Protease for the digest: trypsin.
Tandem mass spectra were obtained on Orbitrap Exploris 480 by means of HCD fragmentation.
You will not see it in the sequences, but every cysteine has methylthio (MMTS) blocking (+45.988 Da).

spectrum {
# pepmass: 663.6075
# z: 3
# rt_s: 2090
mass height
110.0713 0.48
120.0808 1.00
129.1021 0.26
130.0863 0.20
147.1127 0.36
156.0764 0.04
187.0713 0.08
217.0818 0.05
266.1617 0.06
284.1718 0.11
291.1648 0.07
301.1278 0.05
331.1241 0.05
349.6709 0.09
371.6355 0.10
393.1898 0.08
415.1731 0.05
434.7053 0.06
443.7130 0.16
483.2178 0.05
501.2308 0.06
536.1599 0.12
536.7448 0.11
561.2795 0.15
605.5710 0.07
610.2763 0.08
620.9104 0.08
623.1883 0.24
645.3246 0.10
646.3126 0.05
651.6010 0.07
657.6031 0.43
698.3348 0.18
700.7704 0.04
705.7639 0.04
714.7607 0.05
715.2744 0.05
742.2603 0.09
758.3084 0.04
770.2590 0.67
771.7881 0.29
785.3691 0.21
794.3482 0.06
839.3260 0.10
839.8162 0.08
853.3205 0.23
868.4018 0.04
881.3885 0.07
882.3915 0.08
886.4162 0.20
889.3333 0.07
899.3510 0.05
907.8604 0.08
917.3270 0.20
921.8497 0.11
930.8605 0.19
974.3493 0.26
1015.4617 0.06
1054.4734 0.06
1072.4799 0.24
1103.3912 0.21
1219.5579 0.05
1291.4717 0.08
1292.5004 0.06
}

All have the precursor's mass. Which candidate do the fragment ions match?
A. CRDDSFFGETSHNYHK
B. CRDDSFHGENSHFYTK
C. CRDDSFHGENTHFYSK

The answer is A. Ion types: b and y; matched: 25 for A, 7 for B and 7 for C.

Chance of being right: 99%
Fragment matches: 110.07 [imm(H)] | 120.08 [imm(F)] | 129.10 [y1-H2O] | 130.09 [y1-NH3] | 147.11 [y1] | 187.07 [internal GE] | 266.16 [y2-H2O] | 284.17 [y2] | 301.13 [internal YH] | 349.67 [y5++] | 393.19 [y6++] | 415.17 [internal HNY] | 434.71 [y7-H2O++] | 443.71 [y7++] | 536.16 [b4] | 536.74 [y9++] | 561.28 [y4] | 610.28 [y10++] | 623.19 [b5] | 657.60 [parent-H2O+++] | 698.33 [y5] | 705.76 [b12-H2O++] | 714.76 [b12++] | 742.26 [a6] | 770.26 [b6] | 771.79 [b13++] | 785.37 [y6] | 853.32 [b14++] | 868.40 [y7-H2O] | 886.42 [y7] | 889.33 [a7] | 917.33 [b7] | 921.85 [b15++] | 974.35 [b8] | 1015.46 [y8] | 1054.47 [y9-H2O] | 1072.48 [y9] | 1103.39 [b9] | 1219.56 [y10] | 1291.47 [b11]